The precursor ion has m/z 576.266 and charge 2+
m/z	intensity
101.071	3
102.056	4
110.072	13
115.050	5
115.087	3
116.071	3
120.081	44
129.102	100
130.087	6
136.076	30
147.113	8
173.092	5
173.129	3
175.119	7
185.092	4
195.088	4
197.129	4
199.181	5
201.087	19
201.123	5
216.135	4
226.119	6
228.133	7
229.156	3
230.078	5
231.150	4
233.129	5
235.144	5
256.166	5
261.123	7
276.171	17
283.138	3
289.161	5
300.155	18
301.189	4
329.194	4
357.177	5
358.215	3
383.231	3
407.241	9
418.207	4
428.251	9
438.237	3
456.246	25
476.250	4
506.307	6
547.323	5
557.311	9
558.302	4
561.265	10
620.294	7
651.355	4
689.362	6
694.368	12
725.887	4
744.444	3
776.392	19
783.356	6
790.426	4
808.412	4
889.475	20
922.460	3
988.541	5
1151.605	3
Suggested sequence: GGDGGNGMVAFR[Methyl]
Posterior probability: 0.30
Explained peaks: {"115.050": "b2", "120.081": "imm(F)", "230.078": "b3", "407.241": "y3", "506.307": "y4", "694.368": "y6", "808.412": "y7", "922.460": "y9"}

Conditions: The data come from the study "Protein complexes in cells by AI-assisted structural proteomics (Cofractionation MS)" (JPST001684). The sample originates from Bacillus subtilis subsp. subtilis str. 168. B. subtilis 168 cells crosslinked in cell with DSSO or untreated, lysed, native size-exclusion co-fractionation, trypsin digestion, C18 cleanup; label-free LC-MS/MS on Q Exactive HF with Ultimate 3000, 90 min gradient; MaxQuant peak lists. Recorded for this sample: strain: 168. Digestion: trypsin.